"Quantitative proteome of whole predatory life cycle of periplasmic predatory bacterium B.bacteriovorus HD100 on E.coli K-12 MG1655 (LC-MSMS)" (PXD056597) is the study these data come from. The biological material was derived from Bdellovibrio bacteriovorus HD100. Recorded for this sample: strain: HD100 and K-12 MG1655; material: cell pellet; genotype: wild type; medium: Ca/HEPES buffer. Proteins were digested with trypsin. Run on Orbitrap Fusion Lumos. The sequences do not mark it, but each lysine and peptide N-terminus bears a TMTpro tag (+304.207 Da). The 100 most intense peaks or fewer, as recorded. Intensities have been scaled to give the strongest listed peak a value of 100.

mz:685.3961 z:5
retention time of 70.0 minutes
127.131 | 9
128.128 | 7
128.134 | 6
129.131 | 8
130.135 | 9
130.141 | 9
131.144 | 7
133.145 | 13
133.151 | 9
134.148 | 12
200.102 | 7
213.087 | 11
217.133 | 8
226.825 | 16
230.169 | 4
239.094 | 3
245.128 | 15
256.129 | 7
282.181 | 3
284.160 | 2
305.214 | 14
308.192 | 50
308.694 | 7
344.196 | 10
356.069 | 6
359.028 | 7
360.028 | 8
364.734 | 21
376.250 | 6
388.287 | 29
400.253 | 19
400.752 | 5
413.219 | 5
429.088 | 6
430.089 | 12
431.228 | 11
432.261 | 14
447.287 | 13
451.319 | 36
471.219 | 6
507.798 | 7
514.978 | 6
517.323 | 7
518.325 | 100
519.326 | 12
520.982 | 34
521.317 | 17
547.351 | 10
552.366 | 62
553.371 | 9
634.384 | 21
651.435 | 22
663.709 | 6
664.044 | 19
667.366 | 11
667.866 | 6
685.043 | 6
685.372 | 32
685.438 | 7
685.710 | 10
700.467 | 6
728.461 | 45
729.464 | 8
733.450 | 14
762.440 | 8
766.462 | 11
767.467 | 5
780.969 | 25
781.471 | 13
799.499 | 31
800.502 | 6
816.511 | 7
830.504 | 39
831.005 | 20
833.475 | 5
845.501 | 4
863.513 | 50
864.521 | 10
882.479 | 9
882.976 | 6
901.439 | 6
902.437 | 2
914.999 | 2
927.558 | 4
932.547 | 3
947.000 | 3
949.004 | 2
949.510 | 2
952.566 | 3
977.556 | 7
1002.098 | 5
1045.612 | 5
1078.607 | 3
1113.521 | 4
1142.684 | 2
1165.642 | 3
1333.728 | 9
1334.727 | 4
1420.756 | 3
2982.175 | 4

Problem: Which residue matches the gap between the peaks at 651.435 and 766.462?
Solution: The spacing of 115.027 matches aspartate (D), whose residue mass is 115.027.

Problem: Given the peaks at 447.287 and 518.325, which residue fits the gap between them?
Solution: Spacing 71.038 -> alanine (A), residue mass 71.037.

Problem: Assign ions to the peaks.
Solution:
* 127.131 = reporter
* 128.128 = reporter
* 128.134 = reporter
* 129.131 = reporter
* 130.135 = reporter
* 130.141 = reporter
* 131.144 = reporter
* 133.145 = reporter
* 133.151 = reporter
* 134.148 = reporter
* 200.102 = int(AQ)
* 213.087 = int(PD)
* 217.133 = int(PF-CO)
* 245.128 = int(PF)
* 256.129 = int(SPA)
* 282.181 = int(API)
* 284.160 = int(VSP)
* 305.214 = whole tag
* 344.196 = int(VPF)
* 376.250 = b1+
* 431.228 = int(PFVS)
* 432.261 = y5++
* 447.287 = b2+
* 451.319 = y1+
* 471.219 = int(PASTN)
* 518.325 = b3+
* 519.326 = b3+ isotope
* 547.351 = int(NK)
* 552.366 = y2+
* 553.371 = y2+ isotope
* 634.384 = int(SNK)
* 651.435 = y3+
* 667.366 = y10++
* 667.866 = y10++ isotope
* 700.467 = a5+
* 728.461 = b5+
* 729.464 = b5+ isotope
* 733.450 = int(SNKV)
* 762.440 = int(QSNK)
* 766.462 = y4+
* 767.467 = y4+ isotope
* 780.969 = b10++
* 781.471 = b10++ isotope
* 799.499 = b6+
* 800.502 = b6+ isotope
* 830.504 = b11++
* 831.005 = b11++ isotope
* 845.501 = y5-H2O+
* 863.513 = y5+
* 864.521 = y5+ isotope
* 882.479 = y14++
* 882.976 = y14++ isotope
* 927.558 = b7+
* 952.566 = b13++
* 977.556 = y6+
* 1002.098 = b14++
* 1045.612 = b15++
* 1078.607 = y7+
* 1165.642 = y8+
* 1333.728 = y10+
* 1334.727 = y10+ isotope
* 1420.756 = y11+

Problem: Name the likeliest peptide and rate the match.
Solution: AAAPIAQSNKVPFVSPASTNPDVTK
Confidence: 99%